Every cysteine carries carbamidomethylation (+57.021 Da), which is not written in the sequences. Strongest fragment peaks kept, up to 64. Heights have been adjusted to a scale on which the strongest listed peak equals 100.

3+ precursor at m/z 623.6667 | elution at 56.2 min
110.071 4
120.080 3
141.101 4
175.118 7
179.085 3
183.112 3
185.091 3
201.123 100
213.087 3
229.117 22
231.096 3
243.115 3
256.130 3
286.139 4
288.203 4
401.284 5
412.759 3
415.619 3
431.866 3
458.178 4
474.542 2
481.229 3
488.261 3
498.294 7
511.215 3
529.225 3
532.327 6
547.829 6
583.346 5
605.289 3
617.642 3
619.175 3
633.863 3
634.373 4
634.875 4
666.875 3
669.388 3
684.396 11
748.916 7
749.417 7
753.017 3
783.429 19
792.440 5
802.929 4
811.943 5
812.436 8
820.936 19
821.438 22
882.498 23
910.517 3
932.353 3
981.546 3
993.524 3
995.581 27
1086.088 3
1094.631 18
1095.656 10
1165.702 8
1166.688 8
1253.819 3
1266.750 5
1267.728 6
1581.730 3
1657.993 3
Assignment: DLGSETTAVLVNHMLLR
Chance of being right: 99%
Modifications: none
Calculated monoisotopic mass: 1867.9826 Da
Mass error: -2.3 ppm
Matched intensity: 72%
Stretches of unproven order: D1-L2
Annotated peaks:
y1 175.118
y2 288.203
y3 401.284
y4 532.327
y5 669.388
y6 783.429
y7 882.498
y8 995.581
y8^2+ 498.294
y9^2+ 547.829
y10 1165.702
y10^2+ 583.346
y11 1266.750
y11^2+ 633.863
y12^2+ 684.396
y13^2+ 748.916
y14^2+ 792.440
y15^2+ 820.936
b2 229.117
b3 286.139
y15-H2O^2+ 811.943
y15-NH3^2+ 812.436
a2 201.123
internal ET-H2O 213.087
internal ET 231.096
imm(H) 110.071
y13^2+ 13C 749.417
y15^2+ 13C 821.438

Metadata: Experimental condition: run type: standard. Fragmentation mode: HCD. Sample: chemically synthesised peptides.